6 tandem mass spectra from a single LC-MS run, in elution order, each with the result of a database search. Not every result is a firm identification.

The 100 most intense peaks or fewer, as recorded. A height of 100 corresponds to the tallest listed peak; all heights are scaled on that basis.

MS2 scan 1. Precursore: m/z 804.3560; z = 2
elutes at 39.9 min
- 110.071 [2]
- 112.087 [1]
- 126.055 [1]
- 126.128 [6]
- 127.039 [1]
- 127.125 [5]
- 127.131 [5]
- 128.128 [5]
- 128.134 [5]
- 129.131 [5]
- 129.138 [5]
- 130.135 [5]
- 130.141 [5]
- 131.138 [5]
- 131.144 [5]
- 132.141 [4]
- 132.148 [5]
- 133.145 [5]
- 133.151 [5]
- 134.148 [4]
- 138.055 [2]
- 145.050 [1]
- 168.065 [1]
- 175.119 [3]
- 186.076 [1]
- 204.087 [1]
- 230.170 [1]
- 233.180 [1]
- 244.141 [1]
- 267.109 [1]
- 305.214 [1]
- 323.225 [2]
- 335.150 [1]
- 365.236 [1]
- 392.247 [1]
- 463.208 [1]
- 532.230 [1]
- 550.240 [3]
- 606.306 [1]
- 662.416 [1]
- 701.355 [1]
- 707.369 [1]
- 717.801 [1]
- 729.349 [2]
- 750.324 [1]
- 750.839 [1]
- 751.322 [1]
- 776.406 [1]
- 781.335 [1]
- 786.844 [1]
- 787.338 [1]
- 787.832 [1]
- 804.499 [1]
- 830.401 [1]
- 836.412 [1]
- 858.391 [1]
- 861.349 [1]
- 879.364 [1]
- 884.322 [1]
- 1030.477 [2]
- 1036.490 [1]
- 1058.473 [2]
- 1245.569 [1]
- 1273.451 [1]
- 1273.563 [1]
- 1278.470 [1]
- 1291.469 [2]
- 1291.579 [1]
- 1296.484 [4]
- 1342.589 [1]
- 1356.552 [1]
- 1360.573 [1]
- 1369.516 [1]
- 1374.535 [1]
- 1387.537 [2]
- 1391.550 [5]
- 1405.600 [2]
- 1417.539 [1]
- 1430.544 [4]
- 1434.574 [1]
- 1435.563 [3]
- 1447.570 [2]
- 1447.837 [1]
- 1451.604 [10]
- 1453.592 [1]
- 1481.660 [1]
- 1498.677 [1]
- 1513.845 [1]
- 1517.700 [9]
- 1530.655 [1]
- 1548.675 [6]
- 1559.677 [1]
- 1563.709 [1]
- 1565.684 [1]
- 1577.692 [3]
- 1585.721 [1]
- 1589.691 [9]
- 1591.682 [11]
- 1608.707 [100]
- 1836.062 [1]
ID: [+304.2071]-SWEEAESQC[+57.0215]R + a sodium ion in place of a proton (+21.982 Da) (site open), 0.40
Assigned peaks:
112.09 immonium R-NH3
126.13 tag reporter
127.13 tag reporter
127.13 tag reporter
128.13 tag reporter
128.13 tag reporter
129.13 tag reporter
129.14 tag reporter
130.14 tag reporter
130.14 tag reporter
131.14 tag reporter
131.14 tag reporter
132.14 tag reporter
132.15 tag reporter
133.15 tag reporter
133.15 tag reporter
134.15 tag reporter
175.12 y1
305.21 whole tag
335.15 y2
392.25 b1
463.21 y3
532.23 y4-H2O
550.24 y4
701.36 a3
729.35 b3
750.32 y6
830.40 a4
858.39 b4
861.35 y7-H2O
879.36 y7
1030.48 a6
1058.47 b6
1245.57 a8
1273.56 b8

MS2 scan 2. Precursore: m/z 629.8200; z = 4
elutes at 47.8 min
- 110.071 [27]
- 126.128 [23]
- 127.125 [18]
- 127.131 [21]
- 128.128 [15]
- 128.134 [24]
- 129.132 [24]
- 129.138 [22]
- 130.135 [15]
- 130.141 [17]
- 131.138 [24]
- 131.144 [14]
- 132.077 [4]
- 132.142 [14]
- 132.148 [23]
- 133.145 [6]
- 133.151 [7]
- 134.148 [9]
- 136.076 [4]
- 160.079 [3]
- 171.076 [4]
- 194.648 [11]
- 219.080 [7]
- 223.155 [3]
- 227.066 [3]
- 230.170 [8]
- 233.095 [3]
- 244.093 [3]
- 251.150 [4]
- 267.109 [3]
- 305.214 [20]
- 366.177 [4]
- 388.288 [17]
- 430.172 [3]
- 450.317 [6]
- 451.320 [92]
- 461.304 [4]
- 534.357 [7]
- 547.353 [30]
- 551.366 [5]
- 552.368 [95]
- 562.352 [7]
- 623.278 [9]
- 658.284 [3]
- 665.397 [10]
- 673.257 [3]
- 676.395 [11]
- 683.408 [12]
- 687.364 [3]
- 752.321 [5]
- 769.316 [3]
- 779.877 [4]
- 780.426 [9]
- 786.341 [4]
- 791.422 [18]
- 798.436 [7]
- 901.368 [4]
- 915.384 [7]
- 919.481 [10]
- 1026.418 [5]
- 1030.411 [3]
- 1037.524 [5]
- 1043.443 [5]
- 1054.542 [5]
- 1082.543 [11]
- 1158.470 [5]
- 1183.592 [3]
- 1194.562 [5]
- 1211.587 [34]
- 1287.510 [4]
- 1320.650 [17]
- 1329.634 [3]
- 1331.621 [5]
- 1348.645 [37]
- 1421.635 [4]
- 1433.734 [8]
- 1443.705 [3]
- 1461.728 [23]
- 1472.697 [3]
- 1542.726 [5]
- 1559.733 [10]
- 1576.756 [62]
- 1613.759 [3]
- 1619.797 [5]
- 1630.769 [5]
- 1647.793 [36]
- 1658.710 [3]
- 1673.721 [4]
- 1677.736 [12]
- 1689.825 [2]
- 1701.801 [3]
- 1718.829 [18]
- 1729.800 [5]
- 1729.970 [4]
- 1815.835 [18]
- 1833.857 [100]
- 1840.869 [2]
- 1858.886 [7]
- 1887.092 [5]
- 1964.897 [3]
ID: NK[+304.2071]EDQYEHLDAADMTK[+304.2071], 0.99
Formula: C95[13C]14H172N24[15N]4O37S
Order not fixed by the main ion series: N1-K2
Assigned peaks:
110.07 immonium H
126.13 tag reporter
127.13 tag reporter
127.13 tag reporter
128.13 tag reporter
128.13 tag reporter
129.13 tag reporter
129.14 tag reporter
130.14 tag reporter
130.14 tag reporter
131.14 tag reporter
131.14 tag reporter
132.14 tag reporter
132.15 tag reporter
133.15 tag reporter
133.15 tag reporter
134.15 tag reporter
136.08 immonium Y
223.16 internal HL-CO
233.10 internal MT
244.09 internal DQ
251.15 internal HL
267.11 internal EH
305.21 whole tag
366.18 internal HLD
430.17 internal YEH
451.32 y1
534.36 y2-H2O
547.35 b2
552.37 y2
562.35 internal K[+304.2071]E
665.40 y3-H2O
676.40 b3
683.41 y3
779.88 b10-H2O(2+)
780.43 y4-H2O
791.42 b4
798.44 y4
919.48 b5
1037.52 y7-H2O
1054.54 a6
1082.54 b6
1183.59 a7
1194.56 b7-NH3
1211.59 b7
1320.65 a8
1331.62 b8-NH3
1348.65 b8
1433.73 a9
1461.73 b9
1559.73 b10-NH3
1576.76 b10
1619.80 a11
1630.77 b11-NH3
1647.79 b11
1701.80 b12-NH3
1718.83 b12
1815.84 b13-H2O
1833.86 b13
1840.87 y13
1964.90 b14

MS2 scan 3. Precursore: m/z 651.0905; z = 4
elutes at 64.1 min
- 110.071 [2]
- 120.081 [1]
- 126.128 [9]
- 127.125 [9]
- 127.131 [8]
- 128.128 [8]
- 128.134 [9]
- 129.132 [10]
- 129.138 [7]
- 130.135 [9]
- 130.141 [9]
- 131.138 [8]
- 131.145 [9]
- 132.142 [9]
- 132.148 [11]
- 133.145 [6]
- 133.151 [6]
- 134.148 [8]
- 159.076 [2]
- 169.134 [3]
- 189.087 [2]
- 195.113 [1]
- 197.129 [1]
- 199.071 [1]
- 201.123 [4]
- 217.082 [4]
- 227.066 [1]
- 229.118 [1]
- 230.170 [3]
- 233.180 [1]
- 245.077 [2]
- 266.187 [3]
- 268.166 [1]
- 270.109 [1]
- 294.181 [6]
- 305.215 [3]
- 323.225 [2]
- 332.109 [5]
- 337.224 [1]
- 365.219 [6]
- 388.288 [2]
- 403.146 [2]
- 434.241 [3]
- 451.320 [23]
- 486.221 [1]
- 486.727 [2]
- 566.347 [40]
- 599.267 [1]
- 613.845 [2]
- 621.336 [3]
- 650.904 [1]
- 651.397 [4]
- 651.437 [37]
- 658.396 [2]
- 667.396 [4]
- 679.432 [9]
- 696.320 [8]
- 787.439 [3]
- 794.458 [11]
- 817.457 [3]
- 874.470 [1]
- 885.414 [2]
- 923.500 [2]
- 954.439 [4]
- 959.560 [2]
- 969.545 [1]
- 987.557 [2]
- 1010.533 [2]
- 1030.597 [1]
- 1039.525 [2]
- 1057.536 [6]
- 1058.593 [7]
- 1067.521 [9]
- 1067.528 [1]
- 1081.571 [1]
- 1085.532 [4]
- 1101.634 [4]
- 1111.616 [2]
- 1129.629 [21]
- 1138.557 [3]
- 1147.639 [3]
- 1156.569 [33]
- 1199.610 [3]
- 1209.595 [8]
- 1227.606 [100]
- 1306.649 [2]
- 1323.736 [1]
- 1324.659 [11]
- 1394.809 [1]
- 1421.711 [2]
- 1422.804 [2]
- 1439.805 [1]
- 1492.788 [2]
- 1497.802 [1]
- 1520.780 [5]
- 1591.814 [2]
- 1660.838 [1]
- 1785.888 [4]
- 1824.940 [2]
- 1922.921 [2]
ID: [+304.2071]-RQS[+79.9663]ESIAAPPVASEDIDK[+304.2071], 0.50
Assigned peaks:
126.13 tag reporter
127.13 tag reporter
127.13 tag reporter
128.13 tag reporter
128.13 tag reporter
129.13 tag reporter
129.14 tag reporter
130.14 tag reporter
130.14 tag reporter
131.14 tag reporter
131.15 tag reporter
132.14 tag reporter
132.15 tag reporter
133.15 tag reporter
133.15 tag reporter
134.15 tag reporter
159.08 internal AS
169.13 internal PV-CO
189.09 internal ES-CO
195.11 internal PP
197.13 internal PV
199.07 internal ES-H2O
201.12 internal SI
217.08 internal ES
227.07 internal ED-H2O
229.12 internal DI
245.08 internal ED
268.17 internal PVA
294.18 internal PPV
305.22 whole tag
332.11 internal SED
365.22 internal APPV
403.15 internal ASED
451.32 y1
486.73 b5(2+)
566.35 y2
599.27 internal PVASED
613.85 b9-H3PO4(2+)
658.40 b3-H3PO4
679.43 y3
787.44 b4-H3PO4
794.46 y4
874.47 b5-H3PO4
885.41 b4
923.50 y5
954.44 b5-H2O
987.56 b6-H3PO4
1010.53 y6
1057.54 a6
1058.59 b7-H3PO4
1067.52 b6-H2O
1081.57 y7
1085.53 b6
1129.63 b8-H3PO4
1138.56 b7-H2O
1156.57 b7
1199.61 a8
1209.60 b8-H2O
1227.61 b8
1306.65 b9-H2O
1323.74 b10-H3PO4
1324.66 b9
1421.71 b10
1422.80 b11-H3PO4
1492.79 a11
1520.78 b11
1591.81 b12
1660.84 b13-H2O
1824.94 b15-H3PO4
1922.92 b15

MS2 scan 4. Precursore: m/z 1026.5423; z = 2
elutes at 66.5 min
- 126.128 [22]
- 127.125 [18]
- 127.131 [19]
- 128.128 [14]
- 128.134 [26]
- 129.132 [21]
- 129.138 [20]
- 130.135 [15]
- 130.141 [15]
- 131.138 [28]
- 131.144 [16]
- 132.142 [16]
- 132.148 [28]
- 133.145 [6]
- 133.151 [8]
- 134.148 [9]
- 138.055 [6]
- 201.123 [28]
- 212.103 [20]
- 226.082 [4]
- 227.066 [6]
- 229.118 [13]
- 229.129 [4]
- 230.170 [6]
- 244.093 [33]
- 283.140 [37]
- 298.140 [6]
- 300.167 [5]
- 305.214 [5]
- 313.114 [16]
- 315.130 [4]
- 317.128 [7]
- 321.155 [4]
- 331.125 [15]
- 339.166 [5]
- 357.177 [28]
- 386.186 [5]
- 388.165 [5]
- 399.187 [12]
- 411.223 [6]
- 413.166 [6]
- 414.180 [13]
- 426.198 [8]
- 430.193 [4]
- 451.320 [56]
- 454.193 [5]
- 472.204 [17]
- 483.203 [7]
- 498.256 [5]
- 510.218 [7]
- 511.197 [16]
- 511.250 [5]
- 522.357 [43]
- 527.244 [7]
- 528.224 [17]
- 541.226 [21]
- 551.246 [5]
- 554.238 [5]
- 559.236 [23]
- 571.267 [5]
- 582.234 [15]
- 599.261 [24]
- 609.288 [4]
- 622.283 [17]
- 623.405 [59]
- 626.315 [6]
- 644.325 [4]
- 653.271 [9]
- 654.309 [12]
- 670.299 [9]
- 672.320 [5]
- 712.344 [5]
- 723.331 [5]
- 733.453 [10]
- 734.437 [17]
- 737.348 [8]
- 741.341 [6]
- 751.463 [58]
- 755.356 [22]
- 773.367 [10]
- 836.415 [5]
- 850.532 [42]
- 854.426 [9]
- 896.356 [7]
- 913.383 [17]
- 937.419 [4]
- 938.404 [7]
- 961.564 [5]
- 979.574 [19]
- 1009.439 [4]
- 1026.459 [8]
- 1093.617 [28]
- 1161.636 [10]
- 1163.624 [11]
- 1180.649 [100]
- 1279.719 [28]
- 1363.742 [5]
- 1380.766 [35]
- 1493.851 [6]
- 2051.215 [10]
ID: DIQDSLTVSNEVQTAK[+304.2071], 0.99
Formula: C80[13C]7H147N21[15N]2O33
Order not fixed by the main ion series: D1-I2
Assigned peaks:
126.13 tag reporter
127.13 tag reporter
127.13 tag reporter
128.13 tag reporter
128.13 tag reporter
129.13 tag reporter
129.14 tag reporter
130.14 tag reporter
130.14 tag reporter
131.14 tag reporter
131.14 tag reporter
132.14 tag reporter
132.15 tag reporter
133.15 tag reporter
133.15 tag reporter
134.15 tag reporter
201.12 a2
229.12 b2
244.09 internal QD
305.21 whole tag
313.11 internal QDS-H2O
331.13 internal QDS
339.17 b3-H2O
357.18 b3
430.19 internal VSNE
451.32 y1
454.19 b4-H2O
472.20 b4
522.36 y2
541.23 b5-H2O
559.24 b5
623.41 y3
644.33 a6
654.31 b6-H2O
672.32 b6
733.45 y4-H2O
734.44 y4-NH3
751.46 y4
755.36 b7-H2O
773.37 b7
850.53 y5
854.43 b8-H2O
961.56 y6-H2O
979.57 y6
1093.62 y7
1163.62 y8-NH3
1180.65 y8
1279.72 y9
1363.74 y10-NH3
1380.77 y10
1493.85 y11

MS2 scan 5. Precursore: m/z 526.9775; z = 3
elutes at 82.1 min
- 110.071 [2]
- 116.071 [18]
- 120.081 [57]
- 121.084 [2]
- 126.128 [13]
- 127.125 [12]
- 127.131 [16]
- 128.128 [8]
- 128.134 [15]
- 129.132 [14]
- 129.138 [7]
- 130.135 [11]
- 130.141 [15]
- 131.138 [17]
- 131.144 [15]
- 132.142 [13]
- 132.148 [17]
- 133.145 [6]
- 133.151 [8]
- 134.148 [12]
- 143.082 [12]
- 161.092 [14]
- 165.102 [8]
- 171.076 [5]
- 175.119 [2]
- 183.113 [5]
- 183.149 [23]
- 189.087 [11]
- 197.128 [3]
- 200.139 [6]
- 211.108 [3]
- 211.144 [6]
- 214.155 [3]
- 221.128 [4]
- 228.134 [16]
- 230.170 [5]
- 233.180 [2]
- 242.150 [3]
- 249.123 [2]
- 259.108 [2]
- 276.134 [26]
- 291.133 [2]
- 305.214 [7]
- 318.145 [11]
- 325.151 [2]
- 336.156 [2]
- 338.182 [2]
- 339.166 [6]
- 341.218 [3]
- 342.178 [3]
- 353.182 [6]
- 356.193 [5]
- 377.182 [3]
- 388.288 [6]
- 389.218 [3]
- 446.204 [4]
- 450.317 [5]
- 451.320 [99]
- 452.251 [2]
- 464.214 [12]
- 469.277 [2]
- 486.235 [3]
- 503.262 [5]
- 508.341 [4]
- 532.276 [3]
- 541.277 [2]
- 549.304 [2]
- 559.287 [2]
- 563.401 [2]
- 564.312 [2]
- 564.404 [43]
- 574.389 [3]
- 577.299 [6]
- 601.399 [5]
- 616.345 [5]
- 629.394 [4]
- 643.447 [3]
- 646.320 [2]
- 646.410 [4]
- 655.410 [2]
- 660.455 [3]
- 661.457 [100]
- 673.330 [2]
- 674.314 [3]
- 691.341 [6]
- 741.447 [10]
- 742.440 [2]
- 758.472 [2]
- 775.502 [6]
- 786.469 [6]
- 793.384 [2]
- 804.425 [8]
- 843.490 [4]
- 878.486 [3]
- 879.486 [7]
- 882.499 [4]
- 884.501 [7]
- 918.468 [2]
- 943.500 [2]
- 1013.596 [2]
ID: STFQINLNPLK[+304.2071], 0.99
Formula: C66[13C]7H120N16[15N]2O20
Order not fixed by the main ion series: S1-T2
Assigned peaks:
120.08 immonium F
121.08 immonium F M+1
126.13 tag reporter
127.13 tag reporter
127.13 tag reporter
128.13 tag reporter
128.13 tag reporter
129.13 tag reporter
129.14 tag reporter
130.14 tag reporter
130.14 tag reporter
131.14 tag reporter
131.14 tag reporter
132.14 tag reporter
132.15 tag reporter
133.15 tag reporter
133.15 tag reporter
134.15 tag reporter
161.09 a2
171.08 b2-H2O
183.15 internal PL-CO
189.09 b2
200.14 internal IN-CO
211.14 internal PL
214.16 internal QI-CO
221.13 internal TF-CO
228.13 internal IN
242.15 internal QI
249.12 internal TF
276.13 internal FQ
305.21 whole tag
318.15 b3-H2O
336.16 b3
341.22 internal INL
342.18 internal NLN
356.19 internal QIN
377.18 internal TFQ
389.22 internal FQI
446.20 b4-H2O
451.32 y1
464.21 b4
469.28 internal QINL
503.26 internal FQIN
549.30 a5
559.29 b5-H2O
564.40 y2
577.30 b5
643.45 y3-H2O
661.46 y3
673.33 b6-H2O
674.31 b6-NH3
691.34 b6
758.47 y4-NH3
775.50 y4
804.43 b7
918.47 b8

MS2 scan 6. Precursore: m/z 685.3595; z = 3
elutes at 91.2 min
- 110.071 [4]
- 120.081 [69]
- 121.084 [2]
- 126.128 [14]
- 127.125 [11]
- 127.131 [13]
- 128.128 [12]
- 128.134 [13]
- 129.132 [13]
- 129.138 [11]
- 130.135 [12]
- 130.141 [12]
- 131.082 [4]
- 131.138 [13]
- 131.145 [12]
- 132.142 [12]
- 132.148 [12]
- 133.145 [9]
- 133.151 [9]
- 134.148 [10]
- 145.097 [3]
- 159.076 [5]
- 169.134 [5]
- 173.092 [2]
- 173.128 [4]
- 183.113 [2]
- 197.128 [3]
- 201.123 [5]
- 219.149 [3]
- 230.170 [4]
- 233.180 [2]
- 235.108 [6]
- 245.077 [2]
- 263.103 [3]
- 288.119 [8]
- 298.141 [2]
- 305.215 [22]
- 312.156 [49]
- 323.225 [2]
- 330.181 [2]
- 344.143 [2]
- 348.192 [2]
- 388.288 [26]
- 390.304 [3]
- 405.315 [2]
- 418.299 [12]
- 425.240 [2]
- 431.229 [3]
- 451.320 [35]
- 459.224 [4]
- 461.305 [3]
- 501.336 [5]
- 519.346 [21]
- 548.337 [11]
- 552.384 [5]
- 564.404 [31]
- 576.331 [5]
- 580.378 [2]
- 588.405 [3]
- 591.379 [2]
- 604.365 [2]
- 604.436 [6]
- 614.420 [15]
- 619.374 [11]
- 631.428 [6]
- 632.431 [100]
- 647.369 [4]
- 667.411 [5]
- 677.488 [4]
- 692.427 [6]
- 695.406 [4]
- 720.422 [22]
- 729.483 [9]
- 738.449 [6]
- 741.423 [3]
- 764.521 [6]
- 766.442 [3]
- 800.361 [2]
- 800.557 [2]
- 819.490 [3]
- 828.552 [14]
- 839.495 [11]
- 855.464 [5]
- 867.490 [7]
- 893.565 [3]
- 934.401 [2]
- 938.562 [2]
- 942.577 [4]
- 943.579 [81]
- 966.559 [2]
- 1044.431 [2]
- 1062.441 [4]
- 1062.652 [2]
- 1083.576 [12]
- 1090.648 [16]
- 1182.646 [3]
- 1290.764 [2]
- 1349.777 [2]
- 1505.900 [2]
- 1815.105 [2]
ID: SAELGC[+57.0215]TVDEVESLIK[+304.2071], 0.90
Formula: C81[13C]7H149N19[15N]2O32S
Order not fixed by the main ion series: S1-A2, L4-E10
Assigned peaks:
126.13 tag reporter
127.13 tag reporter
127.13 tag reporter
128.13 tag reporter
128.13 tag reporter
129.13 tag reporter
129.14 tag reporter
130.14 tag reporter
130.14 tag reporter
131.14 tag reporter
131.15 tag reporter
132.14 tag reporter
132.15 tag reporter
133.15 tag reporter
133.15 tag reporter
134.15 tag reporter
159.08 b2
288.12 b3
305.22 whole tag
451.32 y1
564.40 y2
677.49 y3
764.52 y4
800.36 b8-H2O
893.57 y5
1044.43 b10-H2O
1062.44 b10

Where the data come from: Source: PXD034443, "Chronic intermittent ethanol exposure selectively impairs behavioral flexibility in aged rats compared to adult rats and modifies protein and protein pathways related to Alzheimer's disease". This one is from Rattus norvegicus. Sample conditions: material: hippocampus; time: young adult (8 weeks old at start); tmt mix: ethanol gavage and water gavage rats; fraction: 10. The protease here was trypsin. MS/MS acquired on Q Exactive HF.